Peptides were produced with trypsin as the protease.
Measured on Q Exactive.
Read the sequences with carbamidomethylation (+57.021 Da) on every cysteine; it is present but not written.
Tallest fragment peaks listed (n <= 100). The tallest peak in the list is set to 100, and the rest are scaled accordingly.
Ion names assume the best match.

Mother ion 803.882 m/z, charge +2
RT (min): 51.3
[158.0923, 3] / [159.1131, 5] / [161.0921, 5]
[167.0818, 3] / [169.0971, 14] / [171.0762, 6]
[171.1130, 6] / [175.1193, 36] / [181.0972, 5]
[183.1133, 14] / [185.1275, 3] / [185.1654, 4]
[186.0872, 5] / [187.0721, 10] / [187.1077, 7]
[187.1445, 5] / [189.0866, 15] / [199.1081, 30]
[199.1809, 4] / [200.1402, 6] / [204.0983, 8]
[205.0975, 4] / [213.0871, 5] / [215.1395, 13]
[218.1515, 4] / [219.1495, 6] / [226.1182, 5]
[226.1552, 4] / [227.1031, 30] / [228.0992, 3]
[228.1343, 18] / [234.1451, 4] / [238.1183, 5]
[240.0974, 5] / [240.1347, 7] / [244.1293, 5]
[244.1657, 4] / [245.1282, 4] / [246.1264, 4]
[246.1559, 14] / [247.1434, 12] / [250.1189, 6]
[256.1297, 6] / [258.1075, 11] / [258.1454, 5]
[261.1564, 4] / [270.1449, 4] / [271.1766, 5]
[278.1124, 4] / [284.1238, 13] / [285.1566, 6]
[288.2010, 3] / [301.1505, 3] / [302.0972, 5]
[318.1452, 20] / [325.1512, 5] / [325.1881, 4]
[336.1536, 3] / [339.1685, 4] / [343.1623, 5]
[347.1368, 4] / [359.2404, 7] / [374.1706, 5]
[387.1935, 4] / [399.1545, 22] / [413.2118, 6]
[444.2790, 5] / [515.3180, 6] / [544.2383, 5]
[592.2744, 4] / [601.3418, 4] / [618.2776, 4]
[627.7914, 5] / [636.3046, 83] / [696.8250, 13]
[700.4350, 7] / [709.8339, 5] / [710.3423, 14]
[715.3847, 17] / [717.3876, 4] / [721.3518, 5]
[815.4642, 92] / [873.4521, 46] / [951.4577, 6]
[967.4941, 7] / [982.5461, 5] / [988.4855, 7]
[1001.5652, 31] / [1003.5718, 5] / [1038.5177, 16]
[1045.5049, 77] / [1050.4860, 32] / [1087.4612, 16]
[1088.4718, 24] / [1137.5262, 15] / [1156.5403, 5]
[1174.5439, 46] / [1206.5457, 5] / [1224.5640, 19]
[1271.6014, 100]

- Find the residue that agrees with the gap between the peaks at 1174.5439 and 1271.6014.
  Spacing 97.0575 -> proline (P), residue mass 97.0528.

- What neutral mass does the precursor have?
  Multiplying (m/z − 1.00728) by 2 gives a neutral mass of 1605.749 Da.

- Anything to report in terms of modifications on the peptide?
  Nope.

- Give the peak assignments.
  175.1193 y1, 246.1559 y2, 359.2404 y3, 601.3418 y5, 715.3847 y6, 873.4521 y8, 988.4855 y9, 1045.5049 y10, 1174.5439 y11, 1271.6014 y12, 636.3046 y12++, 709.8339 y13++, 189.0866 b2, 336.1536 b3, 158.0923 y1-NH3, 1156.5403 y11-H2O, 627.7914 y12-NH3++, 171.0762 b2-H2O, 318.1452 b3-H2O, 544.2383 b5-H2O, 161.0921 a2, 185.1275 internal-LA, 187.0721 internal-EG, 199.1081 internal-PE-CO, 227.1031 internal-PE, 245.1282 internal-FP, 284.1238 internal-PEG, 302.0972 internal-EGD, 374.1706 internal-FPE, 399.1545 internal-PEGD

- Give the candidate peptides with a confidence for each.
  TSFPEGDASNNQLAR
ID confidence: very high, 99%

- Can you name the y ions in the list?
  y1, y2, y3, y5, y6, y8, y9, y10, y11, y12 and y13.

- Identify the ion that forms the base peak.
  The peak at m/z 1271.6014 is y12: the last 12 residues (PEGDASNNQLAR), charge 1+.